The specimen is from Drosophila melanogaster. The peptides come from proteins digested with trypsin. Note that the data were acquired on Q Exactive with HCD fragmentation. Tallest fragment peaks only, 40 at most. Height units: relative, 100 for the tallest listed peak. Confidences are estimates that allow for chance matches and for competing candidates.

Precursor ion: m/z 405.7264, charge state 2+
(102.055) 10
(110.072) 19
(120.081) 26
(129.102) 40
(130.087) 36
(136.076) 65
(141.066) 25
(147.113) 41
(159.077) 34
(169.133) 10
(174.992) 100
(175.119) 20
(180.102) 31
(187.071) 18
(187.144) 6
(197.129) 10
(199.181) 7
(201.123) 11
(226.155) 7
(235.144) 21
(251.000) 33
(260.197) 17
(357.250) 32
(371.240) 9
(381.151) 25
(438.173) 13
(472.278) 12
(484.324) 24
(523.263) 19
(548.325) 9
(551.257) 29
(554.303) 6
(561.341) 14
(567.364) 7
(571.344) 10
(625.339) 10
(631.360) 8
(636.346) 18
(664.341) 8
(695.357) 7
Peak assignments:
102.055  immonium E
110.072  immonium H
129.102  y1-18
130.087  y1-17
147.113  y1
260.197  y2
381.151  b3
523.263  a5
551.257  b5
567.364  y5
636.346  a6
664.341  b6
Suggested sequence: NEHVAIK
Match probability: 95%
Other candidates: n/a
Elemental formula: C35H59N11O11; Theoretical neutral mass: 809.4396 Da; Share of listed intensity explained: 32%; From protein: non-specific serine/threonine protein kinase (gish, A0A0B4KHL4); Residues: 85-91; Species: Drosophila melanogaster; Precursor neutral mass: 809.438 Da; Cleavage: one end was not made by the enzyme; Stretches of unproven order: N1-E2, V4-A5